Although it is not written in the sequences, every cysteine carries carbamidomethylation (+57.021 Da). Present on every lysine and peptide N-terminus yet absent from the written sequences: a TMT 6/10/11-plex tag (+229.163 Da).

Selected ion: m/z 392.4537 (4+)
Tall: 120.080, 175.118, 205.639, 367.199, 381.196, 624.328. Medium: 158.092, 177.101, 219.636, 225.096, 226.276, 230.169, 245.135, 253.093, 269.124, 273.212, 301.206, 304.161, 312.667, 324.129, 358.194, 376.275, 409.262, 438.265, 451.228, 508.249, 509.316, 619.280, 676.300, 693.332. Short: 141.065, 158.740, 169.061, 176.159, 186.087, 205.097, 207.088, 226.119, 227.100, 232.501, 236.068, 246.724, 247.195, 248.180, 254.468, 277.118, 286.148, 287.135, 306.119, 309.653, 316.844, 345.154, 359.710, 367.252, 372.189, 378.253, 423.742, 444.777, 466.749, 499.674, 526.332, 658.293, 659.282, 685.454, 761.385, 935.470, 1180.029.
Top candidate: AHADHIGQGFER
Estimated probability: 0.99
Elemental formula: C65[13C]4H104N21[15N]O20 | Calculated mass: 1565.7902 Da | Mass error: -2.9 ppm | Backbone bonds with an ion: 9 of 11 | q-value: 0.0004 | Source protein: Lysine-specific demethylase RSBN1L (RSBN1L, Q6PCB5) | Location: 570-581 | Protein's organism: Homo sapiens | Stretches of unproven order: A3-D4, G7-Q8
Matched peaks:
* 120.08 = immonium F
* 158.09 = y1-NH3
* 175.12 = y1
* 177.10 = int GF-CO
* 186.09 = int GQ
* 205.10 = int GF
* 219.64 = b2(2+)
* 225.10 = int DH-CO
* 226.12 = y3(2+)
* 230.17 = intact tag
* 253.09 = int DH
* 254.47 = b5(3+)
* 273.21 = a1
* 277.12 = int FE
* 286.15 = y2-H2O
* 287.14 = y2-NH3
* 301.21 = b1
* 304.16 = y2
* 309.65 = y5-H2O(2+)
* 312.67 = b4(2+)
* 324.13 = int HAD
* 372.19 = b5-H2O(2+)
* 381.20 = b5(2+)
* 438.27 = b2
* 451.23 = y3
* 508.25 = y4
* 619.28 = y5-NH3
* 624.33 = b4
* 676.30 = y6-NH3
* 693.33 = y6
* 761.39 = b5

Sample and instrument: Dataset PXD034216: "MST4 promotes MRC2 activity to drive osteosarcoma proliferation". Organism of origin: Homo sapiens. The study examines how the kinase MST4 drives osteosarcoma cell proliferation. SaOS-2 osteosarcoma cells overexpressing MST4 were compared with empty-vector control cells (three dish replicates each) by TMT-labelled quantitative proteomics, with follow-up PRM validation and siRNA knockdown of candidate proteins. Sample details: strain: SaOS-2; material: osteosarcoma cells; tmt mix: MST4 overexpression and empty vector control, three replicates each. Digest: trypsin. Acquisition: HCD on Orbitrap Fusion.